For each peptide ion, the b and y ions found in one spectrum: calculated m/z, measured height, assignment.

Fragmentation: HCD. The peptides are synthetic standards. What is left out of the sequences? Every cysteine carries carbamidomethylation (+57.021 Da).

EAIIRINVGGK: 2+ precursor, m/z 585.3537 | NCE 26
147.113   38 y1
201.087   34 b2
204.134   41 y2
261.156   100 y3
314.171   21 b3
360.224   26 y4
427.255   4 b4
428.772   14 y8²⁺
474.267   23 y5
485.314   48 y9²⁺
520.832   78 y10²⁺
583.356   21 b5
587.351   20 y6
696.440   12 b6
743.452   27 y7
810.483   30 b7
856.536   49 y8
909.552   70 b8
966.573   53 b9
969.620   31 y9
1023.595   54 b10

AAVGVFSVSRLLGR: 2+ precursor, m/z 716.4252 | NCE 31
143.081   25 b2
175.119   69 y1
232.140   27 y2
242.150   21 b3
299.171   100 b4
345.224   17 y3
398.240   41 b5
444.275   7 y8²⁺
458.309   25 y4
517.809   13 y9²⁺
545.308   10 b6
567.343   14 y10²⁺
595.854   32 y11²⁺
632.340   9 b7
645.388   55 y12²⁺
680.907   14 y13²⁺
701.442   33 y6
887.542   17 y8
974.542   28 b10
1034.611   39 y9
1087.626   18 b11
1190.700   12 y11
1200.710   21 b12
1257.731   47 b13

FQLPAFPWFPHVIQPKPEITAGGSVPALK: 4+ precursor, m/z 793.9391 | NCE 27
147.113   2 y1
260.197   3 y2
276.134   100 b2
389.218   28 b3
428.287   10 y4
557.308   1 b5
620.351   3 y13²⁺
671.409   1 y7
680.393   2 y20³⁺
704.377   3 b6
728.430   4 y8
729.416   2 y21³⁺
732.925   3 y15²⁺
791.442   1 y22³⁺
792.096   1 b20³⁺
799.467   2 y9
823.793   21 y23³⁺
853.496   3 y17²⁺
872.816   11 y24³⁺
896.495   4 y25³⁺
900.515   3 y10
903.030   5 y18²⁺
928.846   64 y26³⁺
966.541   15 y27³⁺
967.527   13 b16²⁺
1013.599   1 y11
1020.086   11 y20²⁺
1093.620   2 y21²⁺
1186.660   2 y22²⁺
1235.186   16 y23²⁺
1239.694   5 y13
1308.720   1 y24²⁺
1464.842   1 y15

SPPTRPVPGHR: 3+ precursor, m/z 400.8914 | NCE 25
175.119   3 y1
185.092   7 b2
233.630   2 y4²⁺
460.265   3 y8²⁺
466.252   4 y4
508.791   100 y9²⁺
557.317   2 y10²⁺
565.320   1 y5
662.373   1 y6
735.415   1 b7

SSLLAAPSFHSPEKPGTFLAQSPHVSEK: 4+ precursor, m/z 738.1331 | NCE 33
147.113   16 y1
175.071   37 b2
276.155   7 y2
288.155   92 b3
300.161   2 y5²⁺
348.687   5 y6²⁺
363.187   66 y3
392.203   3 y7²⁺
401.239   30 b4
456.233   15 y8²⁺
462.256   25 y4
472.277   14 b5
491.751   6 y9²⁺
499.928   2 y14³⁺
543.314   4 b6
548.293   6 y10²⁺
598.309   3 b12²⁺
599.315   16 y5
621.828   3 y11²⁺
672.351   2 y12²⁺
692.688   10 y19³⁺
696.367   60 y6
700.862   3 y13²⁺
741.711   7 y20³⁺
749.388   45 y14²⁺
770.722   5 y21³⁺
775.404   6 b15²⁺
783.400   40 y7
784.406   24 b23³⁺
803.073   100 y22³⁺
813.436   13 y15²⁺
826.752   52 y23³⁺
850.431   62 y24³⁺
888.126   36 y25³⁺
911.458   34 y8
925.820   5 y26³⁺
926.484   41 y17²⁺
927.973   5 b18²⁺
970.000   31 y18²⁺
982.495   55 y9
984.515   9 b19²⁺
1038.529   22 y19²⁺
1095.579   24 y10
1098.558   4 b11
1112.063   4 y20²⁺
1155.579   5 y21²⁺
1195.611   4 b12
1204.106   15 y22²⁺
1239.624   3 y23²⁺
1242.648   10 y11
1400.717   3 y13
1497.770   20 y14

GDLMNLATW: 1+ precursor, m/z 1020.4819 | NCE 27
205.097   9 y1
286.140   46 b3
306.145   30 y2
377.182   8 y3
417.180   16 b4
490.266   9 y4
531.223   40 b5
604.309   18 y5
644.307   100 b6
715.344   75 b7
735.349   2 y6
816.392   49 b8
848.433   1 y7

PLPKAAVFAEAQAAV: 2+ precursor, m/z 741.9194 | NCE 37
118.086   21 y1
189.123   30 y2
211.144   100 b2
260.160   7 y3
308.197   2 b3
388.219   3 y4
412.755   14 b8²⁺
436.292   8 b4
448.274   34 b9²⁺
507.329   16 b5
512.795   61 b10²⁺
548.313   16 b11²⁺
578.366   35 b6
612.343   5 b12²⁺
647.861   4 b13²⁺
677.434   39 b7
824.503   32 b8
895.540   46 b9
1024.583   38 b10
1095.620   29 b11
1223.678   3 b12

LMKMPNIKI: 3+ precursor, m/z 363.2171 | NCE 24
132.102   5 y1
245.132   4 b2
252.637   1 b4²⁺
260.197   11 y2
292.692   4 y5²⁺
358.212   1 y6²⁺
373.227   2 b3
373.281   4 y3
422.260   45 y7²⁺
478.775   1 b8²⁺
487.324   4 y4
487.780   100 y8²⁺
504.267   5 b4
584.377   38 y5
715.417   41 y6
843.512   9 y7